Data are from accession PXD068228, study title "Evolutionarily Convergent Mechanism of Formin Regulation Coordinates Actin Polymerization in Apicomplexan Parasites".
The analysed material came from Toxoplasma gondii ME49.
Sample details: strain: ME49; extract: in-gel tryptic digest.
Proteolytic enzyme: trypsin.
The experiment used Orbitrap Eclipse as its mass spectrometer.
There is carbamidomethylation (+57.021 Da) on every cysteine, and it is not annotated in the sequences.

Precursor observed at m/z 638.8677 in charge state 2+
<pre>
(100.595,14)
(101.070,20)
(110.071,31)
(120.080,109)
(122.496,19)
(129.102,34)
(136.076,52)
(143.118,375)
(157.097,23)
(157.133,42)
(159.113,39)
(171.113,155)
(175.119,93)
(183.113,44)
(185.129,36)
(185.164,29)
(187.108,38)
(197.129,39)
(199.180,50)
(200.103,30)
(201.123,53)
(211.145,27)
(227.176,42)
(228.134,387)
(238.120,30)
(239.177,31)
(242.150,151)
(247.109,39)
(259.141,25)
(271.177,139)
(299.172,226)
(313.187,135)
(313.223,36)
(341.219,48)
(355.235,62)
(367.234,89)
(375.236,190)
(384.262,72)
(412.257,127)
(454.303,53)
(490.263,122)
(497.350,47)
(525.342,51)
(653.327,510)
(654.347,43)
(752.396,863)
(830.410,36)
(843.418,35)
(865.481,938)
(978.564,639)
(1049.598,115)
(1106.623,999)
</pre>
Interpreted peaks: 175.119 (y1 +R), 375.236 (y3 +VT), 490.263 (y4 +D), 653.327 (y5 +Y), 752.396 (y6 +V), 865.481 (y7 +L), 978.564 (y8 +L), 1049.598 (y9 +A), 1106.623 (y10 +G), 171.113 (b2 +AV), 228.134 (b3 +G), 299.172 (b4 +A), 412.257 (b5 +L), 525.342 (b6 +L), 259.141 (y2-NH3), 143.118 (a2), 271.177 (a4), 384.262 (a5), 497.350 (a6), 129.102 (int. VG-CO), 157.097 (int. VG), 157.133 (int. AL-CO), 183.113 (int. VT-H2O), 185.129 (int. AL), 199.180 (int. LL-CO), 201.123 (int. VT), 227.176 (int. LL), 242.150 (int. GAL), 341.219 (int. VGAL), 355.235 (int. GALL), 136.076 (imm Y)
ID: AVGALLVYDVTR
Conf.: 99%
Alternatives: none
Molecular formula: C58H97N15O17
Calculated monoisotopic mass: 1275.7187 Da
Error: +1.7 ppm
Share of listed intensity explained: 88%
Bond coverage: 9 of 11
Protein: Rab11b (TGME49_320480, A0A125YTY7)
Protein positions: 85-96
Measured neutral mass: 1275.721 Da